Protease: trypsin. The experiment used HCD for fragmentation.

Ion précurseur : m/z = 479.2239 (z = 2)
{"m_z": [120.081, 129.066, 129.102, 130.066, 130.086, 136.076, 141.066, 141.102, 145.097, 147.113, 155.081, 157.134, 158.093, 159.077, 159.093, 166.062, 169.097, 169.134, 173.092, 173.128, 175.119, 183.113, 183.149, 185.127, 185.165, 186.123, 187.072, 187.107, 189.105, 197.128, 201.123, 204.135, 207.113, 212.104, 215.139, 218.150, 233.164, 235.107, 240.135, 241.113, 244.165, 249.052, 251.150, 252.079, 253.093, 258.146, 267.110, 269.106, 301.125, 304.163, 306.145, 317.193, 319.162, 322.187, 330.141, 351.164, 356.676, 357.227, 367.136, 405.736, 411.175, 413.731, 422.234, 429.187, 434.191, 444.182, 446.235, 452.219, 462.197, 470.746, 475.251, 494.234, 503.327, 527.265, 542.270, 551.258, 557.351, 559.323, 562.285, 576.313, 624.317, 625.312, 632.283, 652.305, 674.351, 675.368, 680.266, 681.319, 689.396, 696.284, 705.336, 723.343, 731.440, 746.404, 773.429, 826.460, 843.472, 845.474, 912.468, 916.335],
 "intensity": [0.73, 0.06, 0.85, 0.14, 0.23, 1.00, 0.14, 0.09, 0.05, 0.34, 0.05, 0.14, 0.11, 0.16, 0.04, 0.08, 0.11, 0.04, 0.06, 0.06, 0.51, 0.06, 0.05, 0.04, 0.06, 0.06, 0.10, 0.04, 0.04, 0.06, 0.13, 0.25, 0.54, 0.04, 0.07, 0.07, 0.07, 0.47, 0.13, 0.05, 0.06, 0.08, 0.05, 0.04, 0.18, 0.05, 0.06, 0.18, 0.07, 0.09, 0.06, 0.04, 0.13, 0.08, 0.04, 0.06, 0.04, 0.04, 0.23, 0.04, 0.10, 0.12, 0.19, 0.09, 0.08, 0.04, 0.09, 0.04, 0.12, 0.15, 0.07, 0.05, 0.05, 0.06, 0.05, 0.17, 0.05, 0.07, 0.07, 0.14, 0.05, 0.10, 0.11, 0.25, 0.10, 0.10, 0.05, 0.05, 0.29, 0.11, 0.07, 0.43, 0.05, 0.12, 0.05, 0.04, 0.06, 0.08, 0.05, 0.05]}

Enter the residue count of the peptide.
A total of 9 residues.

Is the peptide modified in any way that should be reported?
None.

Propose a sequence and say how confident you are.
AYATGFGDR
Conf.: 99%
Close rivals: -

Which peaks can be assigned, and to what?
175.119 y1+, 494.234 y4+, 551.258 y5+, 652.305 y6+, 723.343 y7+, 235.107 b2+, 306.145 b3+, 158.093 y1-NH3+, 330.141 y3-NH3+, 705.336 y7-H2O+, 207.113 a2+, 120.081 F immonium, 136.076 Y immonium
Likely also present: QGVDIEAAR, 2+, precursor 479.75. Ions: 317.193 y3+, 446.235 y4+, 559.323 y5+, 674.351 y6+